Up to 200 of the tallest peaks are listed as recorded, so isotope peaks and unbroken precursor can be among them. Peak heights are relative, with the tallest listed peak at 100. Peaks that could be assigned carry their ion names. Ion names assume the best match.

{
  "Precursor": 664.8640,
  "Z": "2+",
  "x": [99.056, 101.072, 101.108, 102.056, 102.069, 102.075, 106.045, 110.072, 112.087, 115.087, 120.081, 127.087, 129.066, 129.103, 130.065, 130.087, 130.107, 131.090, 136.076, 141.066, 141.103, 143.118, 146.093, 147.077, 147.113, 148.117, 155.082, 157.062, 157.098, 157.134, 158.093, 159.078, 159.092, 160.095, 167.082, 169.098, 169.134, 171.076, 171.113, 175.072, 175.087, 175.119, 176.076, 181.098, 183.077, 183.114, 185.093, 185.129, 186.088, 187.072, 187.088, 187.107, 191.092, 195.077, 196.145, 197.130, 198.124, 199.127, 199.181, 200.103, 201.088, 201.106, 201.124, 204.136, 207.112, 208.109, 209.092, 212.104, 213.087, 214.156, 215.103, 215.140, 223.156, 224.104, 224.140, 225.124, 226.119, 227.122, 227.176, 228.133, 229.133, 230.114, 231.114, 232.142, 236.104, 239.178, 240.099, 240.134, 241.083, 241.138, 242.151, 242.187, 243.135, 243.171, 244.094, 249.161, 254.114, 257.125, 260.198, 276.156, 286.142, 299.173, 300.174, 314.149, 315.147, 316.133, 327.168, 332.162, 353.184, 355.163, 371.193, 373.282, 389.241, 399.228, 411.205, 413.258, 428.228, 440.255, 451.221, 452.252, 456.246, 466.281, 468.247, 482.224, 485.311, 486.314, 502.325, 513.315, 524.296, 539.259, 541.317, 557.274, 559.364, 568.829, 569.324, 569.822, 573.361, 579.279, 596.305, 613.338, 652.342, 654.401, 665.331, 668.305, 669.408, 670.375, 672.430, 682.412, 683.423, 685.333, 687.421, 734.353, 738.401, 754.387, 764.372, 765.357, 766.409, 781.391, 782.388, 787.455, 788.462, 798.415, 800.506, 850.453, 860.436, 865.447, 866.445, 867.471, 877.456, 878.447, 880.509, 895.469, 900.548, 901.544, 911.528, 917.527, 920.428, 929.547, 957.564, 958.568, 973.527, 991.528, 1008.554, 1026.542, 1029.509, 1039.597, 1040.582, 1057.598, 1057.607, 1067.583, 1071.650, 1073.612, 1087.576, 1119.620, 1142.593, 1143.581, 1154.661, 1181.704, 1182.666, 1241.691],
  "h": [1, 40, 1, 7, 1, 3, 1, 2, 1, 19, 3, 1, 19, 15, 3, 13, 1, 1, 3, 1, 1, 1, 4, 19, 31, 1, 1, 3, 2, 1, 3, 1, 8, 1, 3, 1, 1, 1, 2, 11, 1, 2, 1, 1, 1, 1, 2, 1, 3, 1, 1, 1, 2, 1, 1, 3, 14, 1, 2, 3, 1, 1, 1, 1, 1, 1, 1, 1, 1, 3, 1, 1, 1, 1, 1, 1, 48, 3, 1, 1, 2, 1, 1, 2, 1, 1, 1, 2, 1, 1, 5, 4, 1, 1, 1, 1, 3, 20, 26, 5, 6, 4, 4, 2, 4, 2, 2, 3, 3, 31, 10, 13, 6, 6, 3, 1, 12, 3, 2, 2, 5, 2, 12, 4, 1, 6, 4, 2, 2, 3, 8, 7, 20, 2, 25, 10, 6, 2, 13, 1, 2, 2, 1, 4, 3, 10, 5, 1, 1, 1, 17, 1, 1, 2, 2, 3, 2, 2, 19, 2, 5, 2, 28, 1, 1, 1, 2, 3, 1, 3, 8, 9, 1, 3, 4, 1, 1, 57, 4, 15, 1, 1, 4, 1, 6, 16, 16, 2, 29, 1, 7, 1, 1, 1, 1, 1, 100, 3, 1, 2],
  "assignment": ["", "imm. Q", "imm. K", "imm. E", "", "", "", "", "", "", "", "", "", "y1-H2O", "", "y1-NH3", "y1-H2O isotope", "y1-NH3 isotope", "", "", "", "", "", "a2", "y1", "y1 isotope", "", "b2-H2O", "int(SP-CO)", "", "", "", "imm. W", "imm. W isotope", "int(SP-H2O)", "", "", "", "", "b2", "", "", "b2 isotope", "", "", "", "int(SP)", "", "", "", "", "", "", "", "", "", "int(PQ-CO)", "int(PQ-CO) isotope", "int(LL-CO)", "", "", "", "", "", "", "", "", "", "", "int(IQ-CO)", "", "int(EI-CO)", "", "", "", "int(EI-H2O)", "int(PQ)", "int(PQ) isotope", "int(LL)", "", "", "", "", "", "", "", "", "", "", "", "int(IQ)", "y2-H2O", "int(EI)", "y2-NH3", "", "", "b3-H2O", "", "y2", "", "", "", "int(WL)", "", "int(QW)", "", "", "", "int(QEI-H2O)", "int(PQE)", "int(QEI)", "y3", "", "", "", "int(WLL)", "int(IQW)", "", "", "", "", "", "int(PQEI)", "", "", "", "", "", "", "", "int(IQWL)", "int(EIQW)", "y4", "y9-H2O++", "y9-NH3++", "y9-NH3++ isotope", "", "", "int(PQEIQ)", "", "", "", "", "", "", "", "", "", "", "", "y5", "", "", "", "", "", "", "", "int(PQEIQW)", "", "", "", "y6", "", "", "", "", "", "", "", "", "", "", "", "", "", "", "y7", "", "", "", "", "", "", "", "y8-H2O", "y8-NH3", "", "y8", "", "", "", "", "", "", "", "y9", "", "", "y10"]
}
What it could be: {"SSPQEIQWLLK": "very strong, 99%"}
PTMs: none; Chemical formula: C61H97N15O18; Monoisotopic mass: 1327.7136 Da; Explained intensity: 67%; Backbone bonds with an ion: 10 of 10; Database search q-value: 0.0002; Source protein: Thermophilic serine proteinase (SRIMR7_31970, A0ABY3Z8Z8); Location: 459-469; Species: Streptomyces rimosus; Precursor neutral mass: 1327.713 Da

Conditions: Species: Streptomyces rimosus subsp. rimosus. The protein sample was treated with trypsin for digestion. Note that the instrument was Q Exactive HF. Where isotope peaks gave a fragment's charge, it was converted to its singly charged m/z.